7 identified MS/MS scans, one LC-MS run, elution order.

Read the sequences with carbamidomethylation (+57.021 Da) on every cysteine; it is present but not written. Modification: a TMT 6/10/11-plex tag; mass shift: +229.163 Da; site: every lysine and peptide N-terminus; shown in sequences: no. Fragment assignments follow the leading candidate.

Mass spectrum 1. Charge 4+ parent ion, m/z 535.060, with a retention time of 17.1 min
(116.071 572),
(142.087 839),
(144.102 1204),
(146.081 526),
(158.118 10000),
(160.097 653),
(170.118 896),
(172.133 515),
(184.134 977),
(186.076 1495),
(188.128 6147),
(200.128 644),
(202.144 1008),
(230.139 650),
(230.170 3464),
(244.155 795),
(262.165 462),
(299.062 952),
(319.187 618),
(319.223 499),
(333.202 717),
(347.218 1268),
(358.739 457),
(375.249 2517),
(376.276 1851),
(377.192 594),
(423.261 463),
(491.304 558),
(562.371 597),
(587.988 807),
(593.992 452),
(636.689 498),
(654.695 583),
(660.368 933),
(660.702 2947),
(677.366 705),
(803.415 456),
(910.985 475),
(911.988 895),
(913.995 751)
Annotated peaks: cleaved tag = 230.170, y1 = 376.276, b9^3 = 587.988, y4 = 677.366, y2 = 491.304, b3^2 = 423.261, b2^2 = 358.739
ID: KEEEKEGEDK
How sure: fairly high
Measured neutral mass: 2136.211 Da; Order taken from the database: K1-E2, E4-E6, G7-E8

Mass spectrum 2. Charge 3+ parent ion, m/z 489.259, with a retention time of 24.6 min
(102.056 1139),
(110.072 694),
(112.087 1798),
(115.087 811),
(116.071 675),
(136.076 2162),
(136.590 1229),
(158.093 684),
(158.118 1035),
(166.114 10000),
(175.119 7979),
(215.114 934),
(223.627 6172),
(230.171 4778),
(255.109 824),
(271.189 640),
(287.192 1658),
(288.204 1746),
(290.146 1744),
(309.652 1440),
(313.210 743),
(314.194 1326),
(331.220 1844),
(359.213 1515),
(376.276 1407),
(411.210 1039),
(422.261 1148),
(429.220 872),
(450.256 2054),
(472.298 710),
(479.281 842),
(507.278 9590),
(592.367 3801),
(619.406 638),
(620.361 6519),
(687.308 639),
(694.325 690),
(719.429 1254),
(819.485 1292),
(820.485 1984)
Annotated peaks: y2^2 = 166.114, b3 = 507.278, y1 = 175.119, b4 = 620.361, y3^2 = 223.627, cleaved tag = 230.171, a4 = 592.367, Imm-Y = 136.076, b2 = 450.256, y2 = 331.220, Imm-R-17 = 112.087, b1 = 287.192, y5^2 = 309.652, y2-17 = 314.194, b5 = 719.429, a2 = 422.261, Imm-E = 102.056, y3-17^2 = 215.114, y3-17 = 429.220, a3 = 479.281, y2-18 = 313.210, y1-17 = 158.093
ID: GYGLVEGDDRR
How sure: high
Measured neutral mass: 1464.755 Da; Order taken from the database: G7-D8

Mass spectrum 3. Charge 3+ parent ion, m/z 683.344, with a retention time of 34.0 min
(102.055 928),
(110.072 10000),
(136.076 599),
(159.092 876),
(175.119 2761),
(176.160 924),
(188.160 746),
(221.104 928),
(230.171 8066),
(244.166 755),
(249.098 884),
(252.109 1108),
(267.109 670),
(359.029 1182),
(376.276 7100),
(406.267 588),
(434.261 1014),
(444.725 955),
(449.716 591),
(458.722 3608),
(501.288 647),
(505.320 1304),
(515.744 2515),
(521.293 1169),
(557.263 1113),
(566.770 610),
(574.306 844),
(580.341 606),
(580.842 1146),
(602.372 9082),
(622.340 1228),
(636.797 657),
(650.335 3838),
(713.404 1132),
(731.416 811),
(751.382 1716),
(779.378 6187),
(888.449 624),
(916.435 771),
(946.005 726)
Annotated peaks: Imm-H = 110.072, y3 = 602.372, cleaved tag = 230.171, y1 = 376.276, b5 = 779.378, b4 = 650.335, b6^2 = 458.722, b7^2 = 515.744, a5 = 751.382, y2 = 505.320, a4 = 622.340, b3 = 521.293, y4-18 = 713.404, b8-18^2 = 557.263, internal HN = 252.109, b2 = 434.261, Imm-E = 102.055, internal EH-18 = 249.098, Imm-W = 159.092, y4 = 731.416, b6 = 916.435, internal EH = 267.109, a6 = 888.449, b6-18^2 = 449.716, a2 = 406.267
ID: GFSEEHNTWEPEK
How sure: high
Measured neutral mass: 2047.010 Da; Order taken from the database: G1-F2, T8-W9

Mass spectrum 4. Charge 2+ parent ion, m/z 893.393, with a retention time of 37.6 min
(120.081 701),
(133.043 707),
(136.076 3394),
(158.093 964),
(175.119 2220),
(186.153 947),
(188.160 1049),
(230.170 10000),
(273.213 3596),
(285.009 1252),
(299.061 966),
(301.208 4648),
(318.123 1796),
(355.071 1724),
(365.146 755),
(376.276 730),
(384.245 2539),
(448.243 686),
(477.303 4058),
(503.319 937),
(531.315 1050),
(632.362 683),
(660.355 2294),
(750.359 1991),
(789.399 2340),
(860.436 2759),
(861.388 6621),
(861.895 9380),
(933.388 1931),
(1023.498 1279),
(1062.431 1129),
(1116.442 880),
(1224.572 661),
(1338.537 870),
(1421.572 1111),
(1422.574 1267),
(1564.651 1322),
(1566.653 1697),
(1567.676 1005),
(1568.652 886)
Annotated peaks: cleaved tag = 230.170, precursor-64^2 13C = 861.895, precursor-64^2 = 861.388, b1 = 301.208, a1 = 273.213, Imm-Y = 136.076, b6-64 = 860.436, b2-64 = 384.245, b5-64 = 789.399, b4-64 = 660.355, y1 = 175.119, y7 = 933.388, y2-17 = 318.123, b7-64 = 1023.498, y11-64 13C = 1422.574, y8 = 1062.431, y11-64 = 1421.572, b3-64 = 531.315, y1-17 = 158.093, y10 = 1338.537, internal YSN = 365.146, Imm-C(cam) = 133.043, Imm-F = 120.081, b2 = 448.243, b9-64 = 1224.572
ID: AM[Oxidation]FEEAYSNYCR
How sure: fairly high
Measured neutral mass: 1784.771 Da; Order taken from the database: F3-E4, A6-C11

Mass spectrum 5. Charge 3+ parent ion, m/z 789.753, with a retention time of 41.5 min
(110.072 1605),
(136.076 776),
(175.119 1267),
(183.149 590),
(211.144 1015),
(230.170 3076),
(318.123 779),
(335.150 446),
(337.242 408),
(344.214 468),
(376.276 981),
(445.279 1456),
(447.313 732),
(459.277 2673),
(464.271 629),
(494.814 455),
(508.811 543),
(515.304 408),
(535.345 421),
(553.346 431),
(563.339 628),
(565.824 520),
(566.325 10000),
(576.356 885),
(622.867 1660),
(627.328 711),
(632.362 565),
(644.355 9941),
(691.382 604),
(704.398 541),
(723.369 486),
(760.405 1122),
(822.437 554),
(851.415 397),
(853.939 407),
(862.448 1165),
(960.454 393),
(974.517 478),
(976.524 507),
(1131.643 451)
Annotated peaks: b6^2 = 566.325, y5 = 644.355, cleaved tag = 230.170, b4^2 = 459.277, b7^2 = 622.867, y1 = 175.119, b11^2 = 862.448, internal PL = 211.144, y2-17 = 318.123, Imm-Y = 136.076, y5-17 = 627.328, internal PL-28 = 183.149, b5^2 = 508.811, b8^2 = 704.398, b1 = 344.214, b6 = 1131.643, y2 = 335.150, b11-17^2 = 853.939, y8 = 960.454
ID: NKSEVDLYNSDPLVCR
How sure: high
Measured neutral mass: 2366.237 Da; Order taken from the database: K2-E4, N9-D11, P12-V14

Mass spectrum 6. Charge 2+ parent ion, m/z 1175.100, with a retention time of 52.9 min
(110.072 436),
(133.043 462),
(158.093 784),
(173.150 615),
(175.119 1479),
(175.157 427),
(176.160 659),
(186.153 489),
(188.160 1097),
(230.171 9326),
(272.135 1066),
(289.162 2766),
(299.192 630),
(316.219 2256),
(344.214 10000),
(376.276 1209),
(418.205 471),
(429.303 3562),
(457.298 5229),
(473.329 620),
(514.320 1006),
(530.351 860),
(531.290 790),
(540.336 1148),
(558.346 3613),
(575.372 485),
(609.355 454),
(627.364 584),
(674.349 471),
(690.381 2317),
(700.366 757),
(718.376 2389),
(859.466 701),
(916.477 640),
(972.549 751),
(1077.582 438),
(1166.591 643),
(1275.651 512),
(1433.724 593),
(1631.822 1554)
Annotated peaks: b1 = 344.214, cleaved tag = 230.171, b2 = 457.298, b3 = 558.346, a2 = 429.303, y2 = 289.162, b4 = 718.376, a4 = 690.381, a1 = 316.219, y15 = 1631.822, y1 = 175.119, b3-18 = 540.336, y2-17 = 272.135, a3 = 530.351, y4 = 531.290, y1-17 = 158.093, b4-18 = 700.366, y8 = 972.549, y7 = 859.466, precursor-17^2 = 1166.591, b6 = 916.477, y13 = 1433.724, y11 = 1275.651, y3 = 418.205, Imm-C(cam) = 133.043
ID: NLTCPTGTSSELSQLLENR
How sure: high
Measured neutral mass: 2348.185 Da; Order taken from the database: P5-T6, G7-T8, S9-E11, S13-L15

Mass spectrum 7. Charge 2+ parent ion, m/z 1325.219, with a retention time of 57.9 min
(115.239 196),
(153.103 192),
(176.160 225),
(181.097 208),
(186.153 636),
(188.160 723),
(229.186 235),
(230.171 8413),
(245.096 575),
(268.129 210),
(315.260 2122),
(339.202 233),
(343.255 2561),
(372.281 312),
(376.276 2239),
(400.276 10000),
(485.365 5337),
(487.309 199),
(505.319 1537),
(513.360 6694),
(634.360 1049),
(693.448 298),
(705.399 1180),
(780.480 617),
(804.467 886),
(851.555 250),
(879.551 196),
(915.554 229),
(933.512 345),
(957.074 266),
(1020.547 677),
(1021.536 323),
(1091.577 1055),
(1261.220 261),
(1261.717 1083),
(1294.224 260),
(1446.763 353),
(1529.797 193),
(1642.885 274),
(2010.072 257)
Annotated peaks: b2 = 400.276, cleaved tag = 230.171, b3 = 513.360, a3 = 485.365, b1 = 343.255, y1 = 376.276, a1 = 315.260, y2 = 505.319, y4 = 705.399, y8 = 1091.577, y3 = 634.360, y5 = 804.467, y7 = 1020.547, b6-64 = 780.480, internal PM[Oxidation] = 245.096, y12 = 1446.763, y6 = 933.512, a2 = 372.281, b5-64 = 693.448, y14-64 = 1642.885, y2-18 = 487.309, b7-64 = 879.551, y13-64 = 1529.797
ID: LGIPM[Oxidation]SVLM[Oxidation]GANIASEVAEEK
How sure: high
Measured neutral mass: 2648.423 Da; Order taken from the database: P4-M9, G10-I13

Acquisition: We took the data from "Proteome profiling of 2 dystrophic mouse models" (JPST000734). The biological material was derived from Mus musculus. Recorded for this sample: strain: C57BL/6 background; material: tibialis anterior muscle; health: mixed: healthy and Duchenne muscular dystrophy models; multiplexed genotypes: wild type, mdx, mdx52 (3 mice each); fraction: IEF fraction 49. The digestion used trypsin. How were the spectra acquired? On Q Exactive, using HCD.